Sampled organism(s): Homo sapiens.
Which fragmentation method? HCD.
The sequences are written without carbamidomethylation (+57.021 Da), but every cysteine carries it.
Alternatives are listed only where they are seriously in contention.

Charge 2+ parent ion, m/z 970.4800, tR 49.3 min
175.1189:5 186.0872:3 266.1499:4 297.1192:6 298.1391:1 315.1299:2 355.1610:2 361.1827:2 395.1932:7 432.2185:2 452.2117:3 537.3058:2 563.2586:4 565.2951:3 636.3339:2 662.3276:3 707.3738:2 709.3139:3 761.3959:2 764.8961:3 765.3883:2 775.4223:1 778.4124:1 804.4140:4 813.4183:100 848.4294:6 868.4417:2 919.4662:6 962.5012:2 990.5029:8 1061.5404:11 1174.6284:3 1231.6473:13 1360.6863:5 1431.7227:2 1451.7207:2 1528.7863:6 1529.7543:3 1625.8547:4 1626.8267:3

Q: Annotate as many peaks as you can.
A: y1 +R (175.1189); y3 +AD (361.1827); y4 +A (432.2185); y5 +M (563.2586); y6 +V (662.3276); y7 +V (761.3959); y8 +S (848.4294); y9 +A (919.4662); y10 +A (990.5029); y11 +A (1061.5404); y12 +L (1174.6284); y13 +G (1231.6473); y14 +E (1360.6863); y15 +A (1431.7227); y16 +P (1528.7863); y16^2 (764.8961); y17^2 +P (813.4183); b3 +EGQ (315.1299); b7 (709.3139); y17-H2O^2 (804.4140); y18-H2O^2 (868.4417); b3-H2O (297.1192); int. GQ (186.0872); int. PPA (266.1499); int. PAE (298.1391); int. PAEG (355.1610); int. PPAE (395.1932); int. PPAEG (452.2117); int. PPAEGL (565.2951)

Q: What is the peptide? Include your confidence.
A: EGQPPAEGLAAASVVMAADR [99%]

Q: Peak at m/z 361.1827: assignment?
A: The signal at m/z 361.1827 is annotated y3: the last 3 residues (ADR), charge 1+.